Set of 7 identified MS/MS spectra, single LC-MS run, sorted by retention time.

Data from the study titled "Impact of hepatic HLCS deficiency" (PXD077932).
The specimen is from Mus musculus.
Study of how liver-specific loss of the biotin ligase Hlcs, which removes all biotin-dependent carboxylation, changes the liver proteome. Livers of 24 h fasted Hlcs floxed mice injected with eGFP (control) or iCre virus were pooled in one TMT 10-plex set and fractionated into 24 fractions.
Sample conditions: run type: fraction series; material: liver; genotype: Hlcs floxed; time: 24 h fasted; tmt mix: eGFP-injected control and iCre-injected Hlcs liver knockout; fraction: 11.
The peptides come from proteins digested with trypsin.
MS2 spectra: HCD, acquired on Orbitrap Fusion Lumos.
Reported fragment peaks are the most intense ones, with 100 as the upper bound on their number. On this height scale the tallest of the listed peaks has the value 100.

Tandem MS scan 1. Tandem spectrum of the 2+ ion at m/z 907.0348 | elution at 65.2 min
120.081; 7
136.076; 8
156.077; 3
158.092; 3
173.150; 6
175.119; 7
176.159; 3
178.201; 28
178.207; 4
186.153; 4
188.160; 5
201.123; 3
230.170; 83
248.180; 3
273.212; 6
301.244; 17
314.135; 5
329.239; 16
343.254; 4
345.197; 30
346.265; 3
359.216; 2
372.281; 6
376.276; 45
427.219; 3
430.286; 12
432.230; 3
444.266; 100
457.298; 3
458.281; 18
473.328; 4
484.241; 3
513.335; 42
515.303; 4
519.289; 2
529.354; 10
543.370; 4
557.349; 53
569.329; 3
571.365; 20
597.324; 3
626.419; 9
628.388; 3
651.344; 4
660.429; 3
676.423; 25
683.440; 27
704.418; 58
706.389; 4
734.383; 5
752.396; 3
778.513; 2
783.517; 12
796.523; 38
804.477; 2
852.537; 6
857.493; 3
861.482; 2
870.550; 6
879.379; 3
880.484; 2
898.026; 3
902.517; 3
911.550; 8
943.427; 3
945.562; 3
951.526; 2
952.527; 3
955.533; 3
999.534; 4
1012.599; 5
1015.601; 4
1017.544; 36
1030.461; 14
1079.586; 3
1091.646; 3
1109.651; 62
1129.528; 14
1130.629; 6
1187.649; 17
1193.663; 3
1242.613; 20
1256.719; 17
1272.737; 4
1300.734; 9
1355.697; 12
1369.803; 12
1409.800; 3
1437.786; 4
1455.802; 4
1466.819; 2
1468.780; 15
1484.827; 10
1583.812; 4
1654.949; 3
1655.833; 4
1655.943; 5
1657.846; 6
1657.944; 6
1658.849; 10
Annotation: b_2 444.266, whole tag 230.170, y_8 1109.651, b_4 704.418, b_3 557.349, y_1 376.276, y_2 513.335, y_5 796.523, b_7 1017.544, y_4 683.440, a_4 676.423, b_9 1187.649, y_9 1256.719, a_1 301.244, b_1 329.239, y_10 1369.803, a_3 529.354, y_11 1484.827, b_10 1300.734, y_3 626.419, y_6 911.550, immonium F 120.081, b_8 1130.629, internal PTD 314.135, y_7 1012.599, b_11 1437.786, b_7-H2O 999.534, a_10 1272.737, internal PTDI 427.219, prec-H2O²⁺ 898.026, y_8-H2O 1091.646, b_6 902.517, internal PTDIGL 597.324, internal PTDIG 484.241, a_11 1409.800, y_11-H2O 1466.819
Sequences that fit:
  (tmt)-VDLFPTDIGLHK(tmt), very high, 99%
Intensity explained: 65%
Source protein: Protein-glutamine gamma-glutamyltransferase 2 (Tgm2, P21981)
Residues the ladder does not order: none
Probably mixed in: (tmt)-DIILVSYC(cam)TLGSSR (2+, m/z 906.99): y_1 175.119, b_2 458.281, y_5 519.289, b_3 571.365, b_5 783.517, b_6 870.550, y_8 943.427, y_9 1030.461, y_10 1129.528, y_11 1242.613, y_12 1355.697, y_13 1468.780

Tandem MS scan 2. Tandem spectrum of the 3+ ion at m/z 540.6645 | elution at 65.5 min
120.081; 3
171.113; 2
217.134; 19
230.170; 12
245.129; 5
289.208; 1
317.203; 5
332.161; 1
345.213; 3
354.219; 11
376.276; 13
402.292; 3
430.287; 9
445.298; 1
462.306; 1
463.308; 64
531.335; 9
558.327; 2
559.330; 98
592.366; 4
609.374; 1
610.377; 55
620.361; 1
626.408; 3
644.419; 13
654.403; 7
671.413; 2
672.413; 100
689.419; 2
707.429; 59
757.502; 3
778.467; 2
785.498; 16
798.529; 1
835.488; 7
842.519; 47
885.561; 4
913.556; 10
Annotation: b_4 672.413, b_3 559.330, y_2 463.308, y_4 707.429, y_3 610.377, b_6 842.519, internal PF-CO 217.134, b_5 785.498, y_1 376.276, a_4 644.419, whole tag 230.170, y_4²⁺ 354.219, b_7 913.556, b_2 430.287, y_8²⁺ 531.335, y_6 835.488, b_4-H2O 654.403, b_1 317.203, internal PF 245.129, a_7 885.561, y_3-H2O 592.366, y_4-H2O²⁺ 345.213, a_2 402.292, a_5 757.502, immonium F 120.081, y_5 778.467, internal IG 171.113, y_4-H2O 689.419, y_2-H2O 445.298, internal PFS 332.161, a_1 289.208
Sequences that fit:
  (tmt)-SLEIIGAPFSK(tmt), very high, 99%
Intensity explained: 98%
Residues the ladder does not order: none

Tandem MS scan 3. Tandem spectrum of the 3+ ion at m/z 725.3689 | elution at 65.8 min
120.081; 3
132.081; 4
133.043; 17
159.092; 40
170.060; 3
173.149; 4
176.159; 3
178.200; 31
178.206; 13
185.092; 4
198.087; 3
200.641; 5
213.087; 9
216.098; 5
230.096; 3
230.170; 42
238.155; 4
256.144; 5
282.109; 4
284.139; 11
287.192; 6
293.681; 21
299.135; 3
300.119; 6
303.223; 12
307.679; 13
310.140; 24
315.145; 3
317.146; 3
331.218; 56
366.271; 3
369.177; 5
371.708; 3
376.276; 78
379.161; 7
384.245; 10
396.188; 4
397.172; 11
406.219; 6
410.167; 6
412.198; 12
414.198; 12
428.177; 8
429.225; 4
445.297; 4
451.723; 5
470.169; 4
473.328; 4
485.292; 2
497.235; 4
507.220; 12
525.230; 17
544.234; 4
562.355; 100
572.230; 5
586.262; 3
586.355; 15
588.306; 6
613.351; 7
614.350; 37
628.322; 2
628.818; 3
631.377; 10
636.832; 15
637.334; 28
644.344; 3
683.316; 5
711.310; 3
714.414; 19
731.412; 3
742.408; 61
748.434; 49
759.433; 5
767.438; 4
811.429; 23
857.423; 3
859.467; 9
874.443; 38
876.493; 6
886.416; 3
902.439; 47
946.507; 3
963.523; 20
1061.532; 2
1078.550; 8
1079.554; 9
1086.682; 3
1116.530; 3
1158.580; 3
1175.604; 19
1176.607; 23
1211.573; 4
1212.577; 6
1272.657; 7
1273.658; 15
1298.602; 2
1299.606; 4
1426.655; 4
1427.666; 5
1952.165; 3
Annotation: y_2 562.355, y_1 376.276, b_4 742.408, b_1 331.218, y_3 748.434, b_5 902.439, whole tag 230.170, immonium W 159.092, a_5 874.443, b_3 614.350, internal PPD 310.140, y_7 iso1 1176.607, y_5 963.523, y_7 1175.604, a_4 714.414, immonium C(cam) 133.043, internal PPDSQ 525.230, a_3 586.355, y_8²⁺ 636.832, internal PWQ 412.198, a_1 303.223, internal PW 284.139, internal PPDS 397.172, y_4-NH3 859.467, internal PD 213.087, y_6 iso1 1079.554, y_6 1078.550, internal PDSQ 428.177, y_8 1272.657, b_8 iso1 1212.577, y_4 876.493, internal PDS 300.119, y_7²⁺ 588.306, internal PW-CO 256.144, b_10 iso1 1427.666, internal PWQC(cam) 572.230, internal SQ 216.098, b_8 1211.573, internal PD-CO 185.092, internal PDS-H2O 282.109, b_10 1426.655, internal C(cam)PPD 470.169, b_9 iso1 1299.606, y_7-NH3 1158.580, y_8-NH3²⁺ iso1 628.818, internal WQ 315.145, internal SQ-H2O 198.087, y_5-NH3 946.507, internal PPDSQW 711.310, y_3-NH3 731.412, b_9 1298.602, y_8-NH3²⁺ 628.322, y_6-NH3 1061.532
Sequences that fit:
  (tmt)-TPWQC(cam)PPDSQWWK(tmt), very high, 99%
Intensity explained: 73%
Source protein: 2-hydroxyacyl-CoA lyase 1 (Hacl1, Q9QXE0)
Residues the ladder does not order: P2-W3

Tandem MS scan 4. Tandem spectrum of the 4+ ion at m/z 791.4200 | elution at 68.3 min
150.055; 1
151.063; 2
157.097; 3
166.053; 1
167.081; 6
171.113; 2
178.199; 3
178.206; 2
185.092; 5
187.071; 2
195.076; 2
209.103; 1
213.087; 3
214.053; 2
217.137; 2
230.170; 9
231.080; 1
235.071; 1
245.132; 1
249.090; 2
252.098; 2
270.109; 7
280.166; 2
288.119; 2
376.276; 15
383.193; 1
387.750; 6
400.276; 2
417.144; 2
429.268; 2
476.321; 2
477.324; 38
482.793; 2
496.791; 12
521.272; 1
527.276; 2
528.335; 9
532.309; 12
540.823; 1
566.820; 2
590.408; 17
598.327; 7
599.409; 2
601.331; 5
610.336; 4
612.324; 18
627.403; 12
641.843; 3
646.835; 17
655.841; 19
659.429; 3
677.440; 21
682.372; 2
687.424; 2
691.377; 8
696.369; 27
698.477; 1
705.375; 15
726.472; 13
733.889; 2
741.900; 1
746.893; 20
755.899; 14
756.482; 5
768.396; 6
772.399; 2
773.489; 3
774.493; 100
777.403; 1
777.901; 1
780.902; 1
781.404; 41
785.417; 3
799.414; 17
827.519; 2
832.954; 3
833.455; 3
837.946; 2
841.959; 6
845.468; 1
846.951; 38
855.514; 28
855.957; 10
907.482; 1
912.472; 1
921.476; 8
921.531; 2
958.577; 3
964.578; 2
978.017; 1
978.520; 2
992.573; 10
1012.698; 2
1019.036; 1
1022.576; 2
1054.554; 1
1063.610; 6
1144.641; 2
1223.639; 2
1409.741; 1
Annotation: y_5 774.493, y_2 477.324, b_14-H2O²⁺ 846.951, b_6 855.514, b_11-H2O²⁺ 696.369, y_4 677.440, b_12-H2O²⁺ 746.893, b_10²⁺ 655.841, b_9²⁺ 612.324, y_3 590.408, b_13²⁺ 799.414, b_10-H2O²⁺ 646.835, y_1 376.276, b_11²⁺ 705.375, b_12²⁺ 755.899, b_5 726.472, b_8²⁺ 532.309, b_7²⁺ 496.791, b_4 627.403, b_7 992.573, b_14²⁺ 855.957, whole tag 230.170, b_3 528.335, b_15²⁺ 921.476, internal GET-H2O 270.109, y_5²⁺ 387.750, b_8 1063.610, internal PS-H2O 167.081, internal PS 185.092, y_5-H2O 756.482, y_7-CH4SO 958.577, y_4-H2O 659.429, internal PS-CO 157.097, a_6 827.519, internal GE 187.071, internal TM(ox) 249.090, y_6 921.531, y_9-CH4SO 1144.641, internal LM-CO 217.137, b_2 400.276, b_16²⁺ iso1 978.520, a_4 599.409, internal GET 288.119, a_7 964.578, internal LG 171.113, b_9 1223.639, y_7 1022.576, internal LM 245.132, b_11 1409.741, a_5 698.477, b_15-H2O²⁺ 912.472, b_16²⁺ 978.017, internal TM(ox)-H2O 231.080, internal HA 209.103
Sequences that fit:
  (tmt)-GLQVVEHAC(cam)SVTSLMLGETM(ox)PSITK(tmt), very high, 99%
Intensity explained: 79%
Source protein: Methylmalonate-semialdehyde/malonate-semialdehyde dehydrogenase [acylating], mitochondrial (Aldh6a1, Q9EQ20)
Residues the ladder does not order: G1-L2, G17-E18

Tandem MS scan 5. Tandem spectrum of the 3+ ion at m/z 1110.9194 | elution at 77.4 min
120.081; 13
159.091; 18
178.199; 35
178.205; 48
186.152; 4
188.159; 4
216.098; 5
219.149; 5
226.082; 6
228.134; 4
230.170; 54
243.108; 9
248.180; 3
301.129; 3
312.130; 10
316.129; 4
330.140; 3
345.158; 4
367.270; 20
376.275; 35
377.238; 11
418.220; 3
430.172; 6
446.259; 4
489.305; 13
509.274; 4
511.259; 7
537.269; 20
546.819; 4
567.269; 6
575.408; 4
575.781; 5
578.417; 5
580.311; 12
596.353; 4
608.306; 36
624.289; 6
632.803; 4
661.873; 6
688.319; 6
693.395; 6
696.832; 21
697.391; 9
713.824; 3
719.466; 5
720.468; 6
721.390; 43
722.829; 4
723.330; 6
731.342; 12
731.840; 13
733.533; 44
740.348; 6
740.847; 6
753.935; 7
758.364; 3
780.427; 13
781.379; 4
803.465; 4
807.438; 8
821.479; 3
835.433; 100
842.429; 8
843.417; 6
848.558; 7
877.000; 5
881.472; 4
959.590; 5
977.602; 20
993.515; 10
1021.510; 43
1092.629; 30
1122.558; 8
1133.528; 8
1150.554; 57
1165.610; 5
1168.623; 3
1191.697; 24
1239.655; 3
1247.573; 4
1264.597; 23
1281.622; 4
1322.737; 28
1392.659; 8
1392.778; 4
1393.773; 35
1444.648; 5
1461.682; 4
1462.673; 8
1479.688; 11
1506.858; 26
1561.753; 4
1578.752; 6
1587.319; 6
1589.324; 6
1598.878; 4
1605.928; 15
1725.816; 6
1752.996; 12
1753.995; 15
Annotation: b_5 835.433, b_7 1150.554, whole tag 230.170, y_2 733.533, b_6 1021.510, b_4 721.390, b_3 608.306, y_8 1393.773, y_1 376.275, y_5 1092.629, y_7 1322.737, y_9 1506.858, y_6 1191.697, b_8 1264.597, y_4 977.602, b_2 537.269, y_2²⁺ 367.270, immonium W 159.091, y_10 1605.928, y_11 iso1 1753.995, immonium F 120.081, y_4²⁺ 489.305, y_11 1752.996, a_3 580.311, b_10 1479.688, b_1 377.238, a_6 993.515, internal NQS-H2O 312.130, y_8²⁺ 697.391, internal NQ 243.108, b_10-NH3 1462.673, a_5 807.438, b_7-NH3 1133.528, a_7 1122.558, b_9 1392.659, y_3 848.558, y_9²⁺ 753.935, b_11 1578.752, b_12 1725.816, y_7²⁺ 661.873, internal NWE 430.172, a_4 693.395, y_4-H2O 959.590, y_11²⁺ 877.000, internal QS 216.098, a_2 509.274, b_10-H2O 1461.682, internal WE 316.129, b_8-NH3 1247.573, internal C(cam)AL 345.158, y_6²⁺ 596.353, internal LN 228.134, y_5²⁺ 546.819, y_10²⁺ 803.465, internal NW 301.129, internal NQS 330.140, y_17-H2O²⁺ 1239.655
Sequences that fit:
  (tmt)-FC(cam)ALNWENQSVFVLAMVDEDK(tmt)K(tmt), very high, 99%
Intensity explained: 75%
Source protein: Regucalcin (Rgn, Q64374)
Residues the ladder does not order: none

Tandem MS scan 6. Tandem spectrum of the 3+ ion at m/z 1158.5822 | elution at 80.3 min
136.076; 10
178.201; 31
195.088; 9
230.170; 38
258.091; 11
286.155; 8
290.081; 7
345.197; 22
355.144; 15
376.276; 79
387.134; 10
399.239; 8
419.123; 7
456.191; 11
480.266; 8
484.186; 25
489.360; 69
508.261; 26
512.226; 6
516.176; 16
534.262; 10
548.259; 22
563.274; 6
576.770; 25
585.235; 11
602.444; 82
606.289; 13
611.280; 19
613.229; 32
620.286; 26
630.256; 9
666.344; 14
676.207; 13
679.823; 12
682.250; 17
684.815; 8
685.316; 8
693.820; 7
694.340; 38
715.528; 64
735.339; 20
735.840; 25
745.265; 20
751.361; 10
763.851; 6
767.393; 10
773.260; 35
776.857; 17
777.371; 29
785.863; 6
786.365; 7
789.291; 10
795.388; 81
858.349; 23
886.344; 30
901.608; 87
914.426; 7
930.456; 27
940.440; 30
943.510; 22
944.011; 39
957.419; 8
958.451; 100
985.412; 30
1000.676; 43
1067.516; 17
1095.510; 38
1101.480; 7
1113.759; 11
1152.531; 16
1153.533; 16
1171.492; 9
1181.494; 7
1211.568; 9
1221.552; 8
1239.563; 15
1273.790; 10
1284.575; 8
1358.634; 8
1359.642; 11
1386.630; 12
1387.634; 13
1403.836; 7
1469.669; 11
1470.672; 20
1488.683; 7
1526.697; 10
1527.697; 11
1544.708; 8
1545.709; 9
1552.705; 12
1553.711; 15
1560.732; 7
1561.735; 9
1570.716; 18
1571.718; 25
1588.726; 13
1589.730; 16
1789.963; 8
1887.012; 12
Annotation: b_5 958.451, y_5 901.608, y_3 602.444, b_4 795.388, y_1 376.276, y_2 489.360, y_4 715.528, y_6 1000.676, y_13²⁺ iso1 944.011, b_3 694.340, b_6 1095.510, whole tag 230.170, internal PPC(cam)EEC(cam) 773.260, internal PPC(cam)EE 613.229, b_5-H2O 940.440, b_4-H2O 777.371, a_5 930.456, b_8²⁺ 620.286, b_2 508.261, internal PPC(cam)E 484.186, b_7²⁺ 576.770, b_11-H2O iso1 1571.718, b_10-H2O²⁺ iso1 735.840, b_1 345.197, y_13²⁺ 943.510, b_6²⁺ 548.259, b_10-H2O iso1 1470.672, b_10-H2O²⁺ 735.339, b_8-H2O²⁺ 611.280, b_11-H2O 1570.716, a_6 1067.516, b_7 iso1 1153.533, b_11 iso1 1589.730, b_7 1152.531, internal PC(cam)EE 516.176, b_8 1239.563, internal PPC(cam) 355.144, a_3 666.344, b_11 1588.726, internal PC(cam)EEC(cam) 676.207, b_9 iso1 1387.634, b_9 1386.630, b_10-H2O 1469.669, a_9 iso1 1359.642, internal PC(cam) 258.091, y_7 1113.759, internal TPPC(cam) 456.191, immonium Y 136.076, y_8 1273.790, a_4 767.393, internal PC(cam)E 387.134, internal PC(cam)EEC(cam)I 789.291, a_8 1211.568, a_11 iso1 1561.735, internal HG 195.088, a_9 1358.634, a_2 480.266, internal IVW 399.239, b_9-H2O²⁺ iso1 685.316, internal VW 286.155, b_8-H2O 1221.552, b_9-H2O²⁺ 684.815, b_11-H2O²⁺ iso1 786.365, a_11 1560.732, internal C(cam)E 290.081, internal C(cam)EE 419.123, b_9²⁺ 693.820, b_11-H2O²⁺ 785.863
Sequences that fit:
  (tmt)-DYWTYHGSFTTPPC(cam)EEC(cam)IVWLLLK(tmt), very high, 99%
Intensity explained: 80%
Source protein: Carbonic anhydrase 3 (Ca3, P16015)
Residues the ladder does not order: P12-E16

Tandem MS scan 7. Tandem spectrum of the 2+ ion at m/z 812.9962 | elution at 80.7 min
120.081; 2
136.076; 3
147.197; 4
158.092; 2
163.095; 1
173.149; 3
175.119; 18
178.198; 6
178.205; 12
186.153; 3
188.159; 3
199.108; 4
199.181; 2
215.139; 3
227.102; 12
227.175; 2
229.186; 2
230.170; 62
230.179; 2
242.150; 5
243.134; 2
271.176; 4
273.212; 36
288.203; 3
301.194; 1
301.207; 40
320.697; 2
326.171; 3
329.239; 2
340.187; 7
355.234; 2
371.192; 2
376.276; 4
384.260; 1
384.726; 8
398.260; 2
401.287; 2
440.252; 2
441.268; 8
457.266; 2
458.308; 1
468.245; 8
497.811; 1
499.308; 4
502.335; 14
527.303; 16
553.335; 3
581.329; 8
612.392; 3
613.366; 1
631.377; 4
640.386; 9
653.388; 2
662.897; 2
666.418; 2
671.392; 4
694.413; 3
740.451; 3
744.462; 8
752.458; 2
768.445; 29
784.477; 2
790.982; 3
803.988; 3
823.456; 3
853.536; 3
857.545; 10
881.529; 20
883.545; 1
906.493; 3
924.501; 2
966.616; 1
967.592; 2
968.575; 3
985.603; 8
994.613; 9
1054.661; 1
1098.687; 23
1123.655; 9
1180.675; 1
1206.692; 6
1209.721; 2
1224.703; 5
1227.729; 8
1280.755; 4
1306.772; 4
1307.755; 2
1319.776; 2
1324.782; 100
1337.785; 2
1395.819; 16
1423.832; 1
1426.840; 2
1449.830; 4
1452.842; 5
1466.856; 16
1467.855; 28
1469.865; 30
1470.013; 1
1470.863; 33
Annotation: y_11 1324.782, whole tag 230.170, b_1 301.207, a_1 273.212, b_5 768.445, y_9 1098.687, b_6 881.529, y_1 175.119, b_3 527.303, y_4 502.335, internal PE 227.102, y_7 857.545, b_4 640.386, b_8 1123.655, b_7 994.613, y_8 985.603, y_10 1227.729, internal PELQL 581.329, y_6 744.462, internal PELQ 468.245, internal PEL 340.187, b_9-H2O 1206.692, b_9 1224.703, internal LQ 242.150, internal PE-CO 199.108, y_5 631.377, y_11-H2O 1306.772, y_2-NH3 271.176, a_3 499.308, y_8-NH3 968.575, a_4 612.392, a_5 740.451, prec-H2O²⁺ 803.988, internal TL 215.139, internal PELQLL 694.413, a_6 853.536, y_2 288.203, b_10 1337.785, y_3 401.287, internal LQL 355.234, internal EL 243.134, internal LL 227.175, y_11-NH3 1307.755, y_1-NH3 158.092, y_11²⁺ 662.897, b_10-H2O 1319.776, y_10-H2O 1209.721, internal LL-CO 199.181, y_8-H2O 967.592, internal LLET 457.266, b_2 398.260, internal ELQ 371.192, a_7 966.616, y_3-NH3 384.260, y_5-H2O 613.366
Sequences that fit:
  (tmt)-APELQLLETLLR, very high, 99%
Intensity explained: 69%
Residues the ladder does not order: none